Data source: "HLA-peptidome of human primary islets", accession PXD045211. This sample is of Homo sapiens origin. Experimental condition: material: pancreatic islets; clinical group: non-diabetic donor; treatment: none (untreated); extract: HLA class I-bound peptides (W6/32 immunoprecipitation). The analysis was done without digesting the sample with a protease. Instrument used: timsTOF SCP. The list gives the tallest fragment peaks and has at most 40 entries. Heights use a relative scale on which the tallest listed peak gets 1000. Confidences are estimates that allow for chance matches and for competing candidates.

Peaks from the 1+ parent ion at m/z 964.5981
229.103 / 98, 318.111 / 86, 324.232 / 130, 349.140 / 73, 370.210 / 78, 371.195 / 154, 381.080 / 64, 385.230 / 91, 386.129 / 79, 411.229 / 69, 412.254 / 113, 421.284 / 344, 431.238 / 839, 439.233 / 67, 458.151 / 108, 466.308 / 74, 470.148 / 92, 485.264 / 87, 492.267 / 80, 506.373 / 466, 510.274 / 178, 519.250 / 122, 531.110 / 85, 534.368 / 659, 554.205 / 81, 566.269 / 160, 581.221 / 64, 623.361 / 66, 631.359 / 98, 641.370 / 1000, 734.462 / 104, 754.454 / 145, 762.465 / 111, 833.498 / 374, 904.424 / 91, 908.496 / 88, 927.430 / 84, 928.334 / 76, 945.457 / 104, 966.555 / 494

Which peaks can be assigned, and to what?
mz,ion
641.370,y6
431.238,y4
534.368,b5
506.373,a5
833.498,b8
421.284,b4
510.274,int(PLPMA)
754.454,y7
324.232,b3
762.465,b7
734.462,a7
229.103,int(PM)
439.233,int(PLPM)

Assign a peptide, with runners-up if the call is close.
LPLPLPMAL
Est. probability: 0.99

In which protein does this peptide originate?
Angiomotin-like protein 1 (AMOTL1, Q8IY63), residues 407 to 415.

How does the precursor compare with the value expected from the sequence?
Calculated m/z 964.5900 implies an error of +8.4 ppm.

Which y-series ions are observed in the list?
y4, y6 and y7.